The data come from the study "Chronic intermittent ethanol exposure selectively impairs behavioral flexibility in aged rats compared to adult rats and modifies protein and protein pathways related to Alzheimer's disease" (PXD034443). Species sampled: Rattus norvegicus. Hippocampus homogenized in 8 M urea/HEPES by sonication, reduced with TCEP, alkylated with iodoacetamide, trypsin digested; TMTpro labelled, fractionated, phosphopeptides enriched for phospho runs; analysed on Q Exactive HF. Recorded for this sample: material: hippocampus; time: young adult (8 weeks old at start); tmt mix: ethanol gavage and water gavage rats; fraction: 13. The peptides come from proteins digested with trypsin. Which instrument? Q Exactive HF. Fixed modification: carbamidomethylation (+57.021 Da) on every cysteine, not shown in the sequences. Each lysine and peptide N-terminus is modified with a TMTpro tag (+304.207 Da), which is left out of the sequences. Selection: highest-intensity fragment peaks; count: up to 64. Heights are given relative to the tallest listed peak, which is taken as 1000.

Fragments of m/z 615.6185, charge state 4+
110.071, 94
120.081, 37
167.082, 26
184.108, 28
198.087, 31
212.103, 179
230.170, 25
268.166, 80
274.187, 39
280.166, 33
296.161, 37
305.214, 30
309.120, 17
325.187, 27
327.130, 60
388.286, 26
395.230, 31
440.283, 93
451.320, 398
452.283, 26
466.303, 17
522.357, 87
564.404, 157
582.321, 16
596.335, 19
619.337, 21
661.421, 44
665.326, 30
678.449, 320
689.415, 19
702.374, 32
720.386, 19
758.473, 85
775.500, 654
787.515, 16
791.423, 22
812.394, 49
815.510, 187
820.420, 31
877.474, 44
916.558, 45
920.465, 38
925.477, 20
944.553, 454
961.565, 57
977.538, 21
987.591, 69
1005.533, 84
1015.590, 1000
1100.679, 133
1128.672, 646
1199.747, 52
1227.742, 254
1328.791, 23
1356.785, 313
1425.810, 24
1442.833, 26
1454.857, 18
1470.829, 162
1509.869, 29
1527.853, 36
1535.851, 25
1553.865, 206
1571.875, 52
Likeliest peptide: FILHEALVENTIPNIK, probability 0.99
Formula: C102[13C]14H189N23[15N]4O30; Calculated monoisotopic mass: 2458.4445 Da; Matched intensity: 82%; Bonds covered: 13 of 15; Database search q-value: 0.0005; Organism: Rattus norvegicus; Order not shown by the fragments: P13-N14
Fragment matches:
110.071, 94 imm H
120.081, 37 imm F
167.082, 26 unknown
184.108, 28 internal PN-CO
198.087, 31 unknown
212.103, 179 internal PN
230.170, 25 unknown
268.166, 80 unknown
274.187, 39 unknown
280.166, 33 unknown
296.161, 37 unknown
305.214, 30 tag ion
309.120, 17 unknown
325.187, 27 internal IPN
327.130, 60 unknown
388.286, 26 unknown
395.230, 31 unknown
440.283, 93 unknown
451.320, 398 y1
452.283, 26 b1
466.303, 17 unknown
522.357, 87 unknown
564.404, 157 y2
582.321, 16 unknown
596.335, 19 unknown
619.337, 21 unknown
661.421, 44 y3-NH3
665.326, 30 unknown
678.449, 320 b3
689.415, 19 unknown
702.374, 32 unknown
720.386, 19 unknown
758.473, 85 y4-NH3
775.500, 654 y4
787.515, 16 a4
791.423, 22 unknown
812.394, 49 unknown
815.510, 187 b4
820.420, 31 unknown
877.474, 44 unknown
916.558, 45 a5
920.465, 38 unknown
925.477, 20 unknown
944.553, 454 b5
961.565, 57 unknown
977.538, 21 unknown
987.591, 69 a6
1005.533, 84 unknown
1015.590, 1000 b6
1100.679, 133 a7
1128.672, 646 b7
1199.747, 52 a8
1227.742, 254 b8
1328.791, 23 a9
1356.785, 313 b9
1425.810, 24 unknown
1442.833, 26 a10
1454.857, 18 unknown
1470.829, 162 b10
1509.869, 29 unknown
1527.853, 36 unknown
1535.851, 25 unknown
1553.865, 206 b11-H2O
1571.875, 52 b11